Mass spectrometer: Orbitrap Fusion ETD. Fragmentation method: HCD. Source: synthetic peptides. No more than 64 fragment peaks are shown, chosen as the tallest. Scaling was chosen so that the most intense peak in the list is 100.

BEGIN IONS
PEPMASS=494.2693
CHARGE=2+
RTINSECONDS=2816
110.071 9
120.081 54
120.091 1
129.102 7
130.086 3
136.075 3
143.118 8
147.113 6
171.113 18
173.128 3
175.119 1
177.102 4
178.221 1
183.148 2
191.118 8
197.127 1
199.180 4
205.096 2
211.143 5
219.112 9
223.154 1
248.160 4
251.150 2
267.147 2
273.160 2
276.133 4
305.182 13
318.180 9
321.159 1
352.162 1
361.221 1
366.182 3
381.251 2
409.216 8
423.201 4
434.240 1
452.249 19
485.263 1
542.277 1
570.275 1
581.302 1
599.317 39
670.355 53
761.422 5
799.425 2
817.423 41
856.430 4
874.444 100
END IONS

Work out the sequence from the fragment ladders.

Precursor neutral mass is 986.524 Da (m/z 494.2693, charge state 2+).

y ladder as read from the C-terminus, with water plus a proton (19.018) as the base:
y1 147.113: +128.095 = K
y2 248.160: +101.047 = T
y3 305.182: +57.022 = G
y4 452.249: +147.067 = F
y5 599.317: +147.068 = F
y6 670.355: +71.038 = A
y7 817.423: +147.068 = F
y8 874.444: +57.021 = G
What is left from the last y ion to MH+: 113.09 = L/I

b series (read from the N-terminus; start 1.007, a proton):
b2 171.113: +170.106 = a gap (could be A + V, or G + L/I, in either order)
b3 318.180: +147.067 = F

The match is the peptide LGFAFFGTK. Its calculated mass is 986.523 Da. Note that the steps do not separate L from I.

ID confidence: 0.99
Annotated peaks: 120.08 is imm. F, 129.10 is y1-H2O, 130.09 is y1-NH3, 143.12 is a2, 147.11 is y1, 171.11 is b2, 177.10 is internal GF-CO, 191.12 is internal FA-CO, 205.10 is internal GF, 219.11 is internal FA, 248.16 is y2, 276.13 is internal GFA, 305.18 is y3, 318.18 is b3, 352.16 is internal FFG, 366.18 is internal FAF, 409.22 is y7++, 423.20 is internal GFAF, 434.24 is y4-H2O, 452.25 is y4, 485.26 is precursor-H2O++, 581.30 is y5-H2O, 599.32 is y5, 670.36 is y6, 817.42 is y7, 856.43 is y8-H2O, 874.44 is y8